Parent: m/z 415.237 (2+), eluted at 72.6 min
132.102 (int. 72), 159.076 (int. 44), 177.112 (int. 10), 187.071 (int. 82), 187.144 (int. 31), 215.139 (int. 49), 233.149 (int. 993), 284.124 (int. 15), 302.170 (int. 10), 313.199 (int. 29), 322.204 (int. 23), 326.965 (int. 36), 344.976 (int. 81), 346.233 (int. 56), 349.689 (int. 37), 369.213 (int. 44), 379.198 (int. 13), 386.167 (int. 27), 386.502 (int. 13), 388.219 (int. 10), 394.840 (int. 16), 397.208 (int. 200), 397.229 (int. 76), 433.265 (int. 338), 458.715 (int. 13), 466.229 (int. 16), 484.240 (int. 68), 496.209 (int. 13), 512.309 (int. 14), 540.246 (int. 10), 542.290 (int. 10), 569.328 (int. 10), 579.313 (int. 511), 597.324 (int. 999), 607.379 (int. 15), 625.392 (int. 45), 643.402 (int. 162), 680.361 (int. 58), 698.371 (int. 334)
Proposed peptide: DAPISITL, 0.99
Chemical formula: C37H64N8O13
Theoretical neutral mass: 828.4593 Da
Share of listed intensity explained: 90%
Bond coverage: 6 of 7
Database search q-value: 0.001
Measured neutral mass: 828.459 Da
Stretches of unproven order: D1-A2
Peak assignments: y1 at 132.10; y2 at 233.15; y3 at 346.23; y4 at 433.27; y6 at 643.40; b2 at 187.07; b3 at 284.12; b4 at 397.21; b5 at 484.24; b6 at 597.32; b7 at 698.37; y2-H2O at 215.14; y6-H2O at 625.39; b4-H2O at 379.20; b5-H2O at 466.23; b6-H2O at 579.31; b7-H2O at 680.36; a2 at 159.08; a4 at 369.21; a6 at 569.33; internal SIT at 302.17; internal PISIT at 512.31

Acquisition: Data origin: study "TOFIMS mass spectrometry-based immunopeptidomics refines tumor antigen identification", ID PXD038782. The sample derives from Homo sapiens. Digestion protocol: none (no protease). For these spectra the fragmentation method was CID.